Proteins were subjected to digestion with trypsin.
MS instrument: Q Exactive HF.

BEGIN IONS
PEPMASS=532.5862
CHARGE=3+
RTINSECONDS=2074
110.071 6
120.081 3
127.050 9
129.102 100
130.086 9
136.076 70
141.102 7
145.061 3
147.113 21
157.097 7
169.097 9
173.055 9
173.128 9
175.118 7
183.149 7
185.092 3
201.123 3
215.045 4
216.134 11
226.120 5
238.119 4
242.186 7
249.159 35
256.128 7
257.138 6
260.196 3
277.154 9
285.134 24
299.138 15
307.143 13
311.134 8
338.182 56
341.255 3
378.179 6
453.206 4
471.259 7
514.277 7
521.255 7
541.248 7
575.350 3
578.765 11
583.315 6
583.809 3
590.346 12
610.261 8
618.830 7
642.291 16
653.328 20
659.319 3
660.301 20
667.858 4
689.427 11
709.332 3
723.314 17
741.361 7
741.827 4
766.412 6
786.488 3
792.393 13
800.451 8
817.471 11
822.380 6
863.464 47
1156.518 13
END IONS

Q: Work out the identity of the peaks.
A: y1 +K 147.113, y2 +C(cam) 307.143, y3 +A 378.179, y4 +Y 541.248, y5 +T 642.291, y6 +V 741.361, y9²⁺ +GDK 521.255, y10 +N(deam) 1156.518, y10²⁺ 578.765, y11²⁺ +Y 660.301, y12²⁺ +Y 741.827, b2 +IY 277.154, y1-H2O 129.102, y1-NH3 130.086, a2 249.159, Y immonium 136.076

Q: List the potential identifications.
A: IYYN(deam)GDKVTYAC(cam)K [99%]

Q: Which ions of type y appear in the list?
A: y1, y2, y3, y4, y5, y6, y9, y10, y11 and y12.

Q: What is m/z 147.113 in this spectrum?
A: Assignment for m/z 147.113: y1, i.e. the last residue (K), charge 1+.

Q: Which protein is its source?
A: Coagulation factor XIII B chain (F13B, P05160), residues 353 to 365.